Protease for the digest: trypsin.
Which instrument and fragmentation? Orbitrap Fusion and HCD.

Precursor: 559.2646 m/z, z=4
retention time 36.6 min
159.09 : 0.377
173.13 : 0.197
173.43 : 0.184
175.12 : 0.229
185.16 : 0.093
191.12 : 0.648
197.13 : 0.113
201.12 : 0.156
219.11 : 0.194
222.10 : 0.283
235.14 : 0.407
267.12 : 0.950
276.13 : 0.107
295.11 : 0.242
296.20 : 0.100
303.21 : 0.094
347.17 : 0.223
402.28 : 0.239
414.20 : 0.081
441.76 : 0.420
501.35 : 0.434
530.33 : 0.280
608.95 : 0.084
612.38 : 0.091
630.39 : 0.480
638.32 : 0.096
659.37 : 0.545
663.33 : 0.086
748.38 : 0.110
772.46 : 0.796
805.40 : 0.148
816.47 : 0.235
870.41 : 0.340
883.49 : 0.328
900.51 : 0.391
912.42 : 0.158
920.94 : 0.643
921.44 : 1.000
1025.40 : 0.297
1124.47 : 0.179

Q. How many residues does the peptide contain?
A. The peptide has 17 residues.

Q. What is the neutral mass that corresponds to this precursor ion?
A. Subtract 1.00728 from the m/z and multiply the result by 4: 2233.029 Da.

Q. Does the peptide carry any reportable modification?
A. No reportable modification.

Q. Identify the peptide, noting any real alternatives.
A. MYVTMDRYENDWEVVKR - 0.99

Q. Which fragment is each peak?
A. 175.12 (y1), 303.21 (y2), 402.28 (y3), 501.35 (y4), 630.39 (y5), 816.47 (y6), 870.41 (y13++), 920.94 (y14++), 295.11 (b2), 612.38 (y5-H2O), 912.42 (y14-NH3++), 267.12 (a2), 159.09 (Imm-W), 921.44 (y14++ iso1)

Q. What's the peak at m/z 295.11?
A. m/z 295.11 represents b2, namely the first 2 residues (MY), charge 1+.

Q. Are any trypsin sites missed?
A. 2 (after R7 and K16).